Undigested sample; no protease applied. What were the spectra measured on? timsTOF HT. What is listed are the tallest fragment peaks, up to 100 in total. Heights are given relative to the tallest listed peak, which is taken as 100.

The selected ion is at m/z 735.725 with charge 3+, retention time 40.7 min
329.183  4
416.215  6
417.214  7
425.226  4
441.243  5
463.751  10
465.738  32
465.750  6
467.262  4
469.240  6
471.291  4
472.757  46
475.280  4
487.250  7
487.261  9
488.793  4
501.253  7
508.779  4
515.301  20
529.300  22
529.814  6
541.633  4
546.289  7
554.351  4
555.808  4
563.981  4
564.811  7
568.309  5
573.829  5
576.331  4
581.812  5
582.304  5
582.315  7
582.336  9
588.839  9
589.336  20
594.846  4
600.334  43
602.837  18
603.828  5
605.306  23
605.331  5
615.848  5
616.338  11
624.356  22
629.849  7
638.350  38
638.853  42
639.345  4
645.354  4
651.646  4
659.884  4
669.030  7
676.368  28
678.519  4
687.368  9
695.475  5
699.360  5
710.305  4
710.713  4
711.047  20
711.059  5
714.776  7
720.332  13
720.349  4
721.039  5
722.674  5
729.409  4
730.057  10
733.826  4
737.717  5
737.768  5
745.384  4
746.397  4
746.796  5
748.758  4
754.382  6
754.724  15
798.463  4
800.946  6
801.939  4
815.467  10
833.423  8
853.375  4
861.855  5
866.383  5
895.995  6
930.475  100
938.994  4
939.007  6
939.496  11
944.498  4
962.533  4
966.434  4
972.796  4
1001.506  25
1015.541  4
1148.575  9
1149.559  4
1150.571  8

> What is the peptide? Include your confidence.
[Acetyl]-SAKSAISKEIFAPLDERMLG
Reliability: almost certain
Other candidates: none

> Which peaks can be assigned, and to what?
930.475 = y8, 472.757 = b9 2+, 600.334 = b6, 638.853 = b12 2+ 13C, 638.350 = b12 2+, 465.738 = y8 2+, 1001.506 = y9, 605.306 = y5, 529.300 = b10 2+, 602.837 = b11 2+, 720.332 = y6, 815.467 = b8, 730.057 = prec-NH3 3+, 463.751 = b9-H2O 2+, 1148.575 = y10, 687.368 = b7, 833.423 = y7, 487.250 = b5, 501.253 = y9 2+, 629.849 = b12-NH3 2+, 582.315 = b6-H2O, 417.214 = y7 2+, 669.030 = y18 3+, 469.240 = b5-H2O, 416.215 = b4, 800.946 = b15 2+, 329.183 = b3, 938.994 = y17 2+, 944.498 = b9